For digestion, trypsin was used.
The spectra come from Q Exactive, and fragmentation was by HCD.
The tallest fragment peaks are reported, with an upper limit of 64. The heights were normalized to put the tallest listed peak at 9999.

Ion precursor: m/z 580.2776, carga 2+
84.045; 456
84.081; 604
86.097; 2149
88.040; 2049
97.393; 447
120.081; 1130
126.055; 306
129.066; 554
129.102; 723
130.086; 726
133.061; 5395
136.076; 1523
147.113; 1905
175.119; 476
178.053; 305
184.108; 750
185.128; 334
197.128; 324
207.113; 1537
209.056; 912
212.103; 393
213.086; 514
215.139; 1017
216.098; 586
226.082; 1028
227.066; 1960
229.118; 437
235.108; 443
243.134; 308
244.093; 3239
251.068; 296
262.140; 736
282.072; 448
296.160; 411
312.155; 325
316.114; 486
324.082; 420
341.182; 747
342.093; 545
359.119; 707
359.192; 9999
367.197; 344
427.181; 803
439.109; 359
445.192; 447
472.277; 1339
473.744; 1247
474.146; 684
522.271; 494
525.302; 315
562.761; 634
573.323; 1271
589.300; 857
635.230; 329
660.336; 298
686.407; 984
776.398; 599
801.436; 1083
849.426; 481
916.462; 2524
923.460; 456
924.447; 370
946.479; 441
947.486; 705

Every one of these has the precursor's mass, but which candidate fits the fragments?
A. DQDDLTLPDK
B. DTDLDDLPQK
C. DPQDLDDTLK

A
The number of matched b and y ions is 11 for A, 2 for B and 3 for C.

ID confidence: very high
Peak assignments: imm. Q-NH3 = 84.045, imm. K-NH3 = 84.081, imm. L/I = 86.097, a(1) = 88.040, y(1)-H2O = 129.102, y(1)-NH3 = 130.086, y(1) = 147.113, int LT-H2O = 197.128, int PD = 213.086, int LT = 215.139, a(2) = 216.098, b(2)-H2O = 226.082, b(2)-NH3 = 227.066, int DL = 229.118, b(2) = 244.093, y(2) = 262.140, y(3)-H2O = 341.182, b(3)-NH3 = 342.093, b(3) = 359.119, y(3) = 359.192, int DDLT = 445.192, y(4) = 472.277, b(4) = 474.146, y(5) = 573.323, y(6) = 686.407, y(7) = 801.436, y(8) = 916.462